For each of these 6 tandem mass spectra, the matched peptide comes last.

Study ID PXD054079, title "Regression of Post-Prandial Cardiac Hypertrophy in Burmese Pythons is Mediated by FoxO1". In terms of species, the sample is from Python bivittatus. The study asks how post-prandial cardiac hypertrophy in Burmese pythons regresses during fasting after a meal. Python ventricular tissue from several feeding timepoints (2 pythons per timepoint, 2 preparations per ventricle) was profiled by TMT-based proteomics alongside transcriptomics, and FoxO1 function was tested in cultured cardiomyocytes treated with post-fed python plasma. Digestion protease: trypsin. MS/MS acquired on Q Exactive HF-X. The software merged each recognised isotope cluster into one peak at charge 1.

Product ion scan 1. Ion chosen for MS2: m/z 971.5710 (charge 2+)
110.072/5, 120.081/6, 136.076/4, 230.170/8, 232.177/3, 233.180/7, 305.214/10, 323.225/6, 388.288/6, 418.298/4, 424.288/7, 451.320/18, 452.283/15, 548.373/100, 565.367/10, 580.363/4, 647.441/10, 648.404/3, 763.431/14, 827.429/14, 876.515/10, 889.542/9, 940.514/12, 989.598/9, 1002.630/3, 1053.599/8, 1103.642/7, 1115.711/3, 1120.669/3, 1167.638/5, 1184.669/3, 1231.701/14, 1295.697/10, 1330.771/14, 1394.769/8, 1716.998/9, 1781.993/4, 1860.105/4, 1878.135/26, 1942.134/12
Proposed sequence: [TMTpro]-FLM[Oxidation]DLINQVPK[TMTpro] - 0.99
Intensity explained: 78%
Annotated peaks:
| m/z | ion |
|---|---|
| 120.081 | F immonium |
| 305.214 | cleaved tag |
| 424.288 | a1 |
| 451.320 | y1 |
| 452.283 | b1 |
| 548.373 | y2 |
| 565.367 | b2 |
| 647.441 | y3 |
| 648.404 | b3-64 |
| 763.431 | b4-64 |
| 827.429 | b4 |
| 876.515 | b5-64 |
| 889.542 | y5 |
| 940.514 | b5 |
| 989.598 | b6-64 |
| 1002.630 | y6 |
| 1053.599 | b6 |
| 1103.642 | b7-64 |
| 1115.711 | y7 |
| 1167.638 | b7 |
| 1231.701 | b8-64 |
| 1295.697 | b8 |
| 1330.771 | b9-64 |
| 1394.769 | b9 |
| 1942.134 | p |

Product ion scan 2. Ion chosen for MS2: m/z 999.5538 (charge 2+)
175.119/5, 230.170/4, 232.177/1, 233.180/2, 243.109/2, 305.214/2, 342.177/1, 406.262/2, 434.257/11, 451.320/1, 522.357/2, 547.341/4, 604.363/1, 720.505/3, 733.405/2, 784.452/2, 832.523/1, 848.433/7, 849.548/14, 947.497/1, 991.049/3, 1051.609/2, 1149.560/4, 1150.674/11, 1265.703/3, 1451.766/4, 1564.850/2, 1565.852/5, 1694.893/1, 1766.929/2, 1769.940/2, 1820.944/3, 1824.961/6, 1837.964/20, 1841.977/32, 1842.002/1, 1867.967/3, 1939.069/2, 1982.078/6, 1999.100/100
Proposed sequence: [TMTpro]-ELGEDVSDEK[TMTpro]LR - 0.99
Intensity explained: 30%
Annotated peaks:
| m/z | ion |
|---|---|
| 175.119 | y1 |
| 305.214 | cleaved tag |
| 406.262 | a1 |
| 434.257 | b1 |
| 547.341 | b2 |
| 604.363 | b3 |
| 720.505 | y3 |
| 733.405 | b4 |
| 832.523 | y4-17 |
| 848.433 | b5 |
| 849.548 | y4 |
| 947.497 | b6 |
| 991.049 | p-17^2 |
| 1051.609 | y6 |
| 1149.560 | b8 |
| 1150.674 | y7 |
| 1265.703 | y8 |
| 1451.766 | y10 |
| 1564.850 | y11 |

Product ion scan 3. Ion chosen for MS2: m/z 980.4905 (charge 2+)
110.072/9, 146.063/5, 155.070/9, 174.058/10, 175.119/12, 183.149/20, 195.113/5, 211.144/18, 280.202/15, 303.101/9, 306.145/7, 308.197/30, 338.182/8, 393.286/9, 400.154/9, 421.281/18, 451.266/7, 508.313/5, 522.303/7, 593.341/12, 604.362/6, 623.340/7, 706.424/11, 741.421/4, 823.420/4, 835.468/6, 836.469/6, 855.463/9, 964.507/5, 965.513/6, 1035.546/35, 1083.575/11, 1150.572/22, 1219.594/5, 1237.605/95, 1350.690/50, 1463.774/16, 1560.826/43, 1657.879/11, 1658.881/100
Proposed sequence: [Acetyl]-MEPPLLSDAEEIAALYR - 0.99
Intensity explained: 72%
Annotated peaks:
| m/z | ion |
|---|---|
| 146.063 | a1 |
| 174.058 | b1 |
| 175.119 | y1 |
| 183.149 | int. PL-28 |
| 195.113 | int. PP |
| 211.144 | int. PL |
| 303.101 | b2 |
| 308.197 | int. PPL |
| 338.182 | y2 |
| 400.154 | b3 |
| 421.281 | int. PPLL |
| 451.266 | y3 |
| 508.313 | int. PPLLS |
| 522.303 | y4 |
| 593.341 | y5 |
| 623.340 | int. PPLLSD |
| 706.424 | y6 |
| 835.468 | y7 |
| 836.469 | y7 iso1 |
| 964.507 | y8 |
| 1035.546 | y9 |
| 1150.572 | y10 |
| 1219.594 | y11-18 |
| 1237.605 | y11 |
| 1350.690 | y12 |
| 1463.774 | y13 |
| 1560.826 | y14 |
| 1657.879 | y15 |

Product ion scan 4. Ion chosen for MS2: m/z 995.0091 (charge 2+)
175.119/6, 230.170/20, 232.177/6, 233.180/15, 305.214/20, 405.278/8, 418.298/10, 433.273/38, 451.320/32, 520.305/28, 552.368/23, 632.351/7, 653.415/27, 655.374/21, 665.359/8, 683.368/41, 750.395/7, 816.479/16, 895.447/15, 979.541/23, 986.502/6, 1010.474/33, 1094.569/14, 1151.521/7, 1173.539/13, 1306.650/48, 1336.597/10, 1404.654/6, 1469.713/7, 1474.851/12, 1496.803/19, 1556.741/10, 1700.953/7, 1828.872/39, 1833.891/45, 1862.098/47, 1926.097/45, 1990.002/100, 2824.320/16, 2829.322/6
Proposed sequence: [TMTpro]-QSYPDDYYTTK[TMTpro] - 0.99
Intensity explained: 51%
Annotated peaks:
| m/z | ion |
|---|---|
| 305.214 | cleaved tag |
| 405.278 | a1 |
| 433.273 | b1 |
| 451.320 | y1 |
| 520.305 | b2 |
| 552.368 | y2 |
| 653.415 | y3 |
| 655.374 | a3 |
| 665.359 | b3-18 |
| 683.368 | b3 |
| 816.479 | y4 |
| 895.447 | b5 |
| 979.541 | y5 |
| 986.502 | p-17^2 |
| 1010.474 | b6 |
| 1094.569 | y6 |
| 1173.539 | b7 |
| 1306.650 | y8 |
| 1336.597 | b8 |
| 1469.713 | y9 |
| 1556.741 | y10 |

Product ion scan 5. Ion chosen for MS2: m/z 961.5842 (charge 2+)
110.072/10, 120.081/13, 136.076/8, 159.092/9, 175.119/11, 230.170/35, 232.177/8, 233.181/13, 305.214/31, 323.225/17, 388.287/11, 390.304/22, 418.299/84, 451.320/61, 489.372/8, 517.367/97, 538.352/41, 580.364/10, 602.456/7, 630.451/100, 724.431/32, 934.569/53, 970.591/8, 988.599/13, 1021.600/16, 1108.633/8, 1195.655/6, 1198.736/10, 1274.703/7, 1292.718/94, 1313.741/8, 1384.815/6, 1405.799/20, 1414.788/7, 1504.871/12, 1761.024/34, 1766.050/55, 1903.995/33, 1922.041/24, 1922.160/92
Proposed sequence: [TMTpro]-LVLPSSSPLWSK[TMTpro] - 0.99
Intensity explained: 74%
Annotated peaks:
| m/z | ion |
|---|---|
| 159.092 | W immonium |
| 305.214 | cleaved tag |
| 390.304 | a1 |
| 418.299 | b1 |
| 451.320 | y1 |
| 489.372 | a2 |
| 517.367 | b2 |
| 538.352 | y2 |
| 602.456 | a3 |
| 630.451 | b3 |
| 724.431 | y3 |
| 934.569 | y5 |
| 970.591 | b7-18 |
| 988.599 | b7 |
| 1021.600 | y6 |
| 1108.633 | y7 |
| 1195.655 | y8 |
| 1198.736 | b9 |
| 1274.703 | y9-18 |
| 1292.718 | y9 |
| 1384.815 | b10 |
| 1405.799 | y10 |
| 1504.871 | y11 |
| 1922.160 | p |

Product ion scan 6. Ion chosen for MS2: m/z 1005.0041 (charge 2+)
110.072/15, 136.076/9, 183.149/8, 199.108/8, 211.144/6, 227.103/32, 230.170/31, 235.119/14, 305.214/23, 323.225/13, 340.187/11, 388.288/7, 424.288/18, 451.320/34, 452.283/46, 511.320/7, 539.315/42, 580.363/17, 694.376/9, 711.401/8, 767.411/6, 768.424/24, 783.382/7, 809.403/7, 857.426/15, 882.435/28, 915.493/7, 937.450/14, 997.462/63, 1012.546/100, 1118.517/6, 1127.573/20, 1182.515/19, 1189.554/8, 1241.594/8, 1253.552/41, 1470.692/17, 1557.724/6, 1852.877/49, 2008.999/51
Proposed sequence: [TMTpro]-FSPMDDPFGMEK[TMTpro] - 0.99
Intensity explained: 62%
Annotated peaks:
| m/z | ion |
|---|---|
| 305.214 | cleaved tag |
| 424.288 | a1 |
| 451.320 | y1 |
| 452.283 | b1 |
| 511.320 | a2 |
| 539.315 | b2 |
| 580.363 | y2 |
| 694.376 | y3-17 |
| 711.401 | y3 |
| 767.411 | b4 |
| 768.424 | y4 |
| 882.435 | b5 |
| 915.493 | y5 |
| 997.462 | b6 |
| 1012.546 | y6 |
| 1127.573 | y7 |
| 1241.594 | b8 |
| 1470.692 | y10 |
| 1557.724 | y11 |
| 2008.999 | p |